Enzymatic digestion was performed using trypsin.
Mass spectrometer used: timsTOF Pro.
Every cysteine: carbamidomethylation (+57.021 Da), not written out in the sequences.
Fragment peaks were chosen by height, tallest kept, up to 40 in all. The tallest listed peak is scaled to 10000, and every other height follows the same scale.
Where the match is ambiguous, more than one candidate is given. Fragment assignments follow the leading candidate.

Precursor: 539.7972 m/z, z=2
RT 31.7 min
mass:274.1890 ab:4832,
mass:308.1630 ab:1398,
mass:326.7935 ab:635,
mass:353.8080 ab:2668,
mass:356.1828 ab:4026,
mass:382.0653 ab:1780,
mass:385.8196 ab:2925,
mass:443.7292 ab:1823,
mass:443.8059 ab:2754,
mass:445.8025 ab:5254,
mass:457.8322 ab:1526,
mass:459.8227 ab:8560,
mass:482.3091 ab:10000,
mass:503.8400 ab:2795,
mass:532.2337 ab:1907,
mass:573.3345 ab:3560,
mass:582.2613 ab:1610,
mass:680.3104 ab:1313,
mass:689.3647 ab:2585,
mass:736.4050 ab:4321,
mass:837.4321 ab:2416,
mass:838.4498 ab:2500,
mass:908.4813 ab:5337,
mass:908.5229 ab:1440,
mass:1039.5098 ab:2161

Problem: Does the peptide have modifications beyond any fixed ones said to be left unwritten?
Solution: No reportable modification.

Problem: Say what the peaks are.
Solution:
274.1890: y2+
573.3345: y5+
736.4050: y6+
837.4321: y7+
908.4813: y8+

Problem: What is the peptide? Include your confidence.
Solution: {"GIATYALDVR": "confident, 99%"}

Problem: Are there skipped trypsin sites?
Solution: None.